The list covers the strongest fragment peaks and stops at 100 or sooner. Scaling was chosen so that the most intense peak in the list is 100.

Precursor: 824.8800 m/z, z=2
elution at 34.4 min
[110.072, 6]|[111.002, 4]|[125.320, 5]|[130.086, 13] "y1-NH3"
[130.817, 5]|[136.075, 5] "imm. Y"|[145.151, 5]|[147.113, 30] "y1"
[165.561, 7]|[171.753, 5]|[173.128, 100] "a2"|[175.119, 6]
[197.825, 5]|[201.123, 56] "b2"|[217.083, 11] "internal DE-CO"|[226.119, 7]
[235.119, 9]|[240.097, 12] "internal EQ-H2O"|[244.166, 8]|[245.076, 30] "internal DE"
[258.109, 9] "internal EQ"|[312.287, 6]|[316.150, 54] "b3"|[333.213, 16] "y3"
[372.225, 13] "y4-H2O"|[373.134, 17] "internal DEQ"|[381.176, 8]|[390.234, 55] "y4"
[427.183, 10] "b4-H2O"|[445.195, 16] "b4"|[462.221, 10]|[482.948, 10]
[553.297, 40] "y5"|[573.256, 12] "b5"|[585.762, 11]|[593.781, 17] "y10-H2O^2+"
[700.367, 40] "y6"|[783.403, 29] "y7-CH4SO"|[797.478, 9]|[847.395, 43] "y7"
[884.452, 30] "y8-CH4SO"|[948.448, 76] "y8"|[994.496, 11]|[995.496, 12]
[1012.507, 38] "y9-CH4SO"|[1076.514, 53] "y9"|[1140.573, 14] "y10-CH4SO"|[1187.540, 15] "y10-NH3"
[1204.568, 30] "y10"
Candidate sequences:
- SLDEQQTM(+15.99)FYGSVK, 99%
Formula: C71H109N17O26S
Calculated monoisotopic mass: 1647.7450 Da
Precursor error: +0.2 ppm
Explained intensity: 86%
Cleavages seen: 11 of 13
Protein match: Vasoactive intestinal polypeptide receptor 1 (VIPR1, P32241)
Observed mass: 1647.745 Da

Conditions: The analysed material came from Homo sapiens. Fragmented by HCD.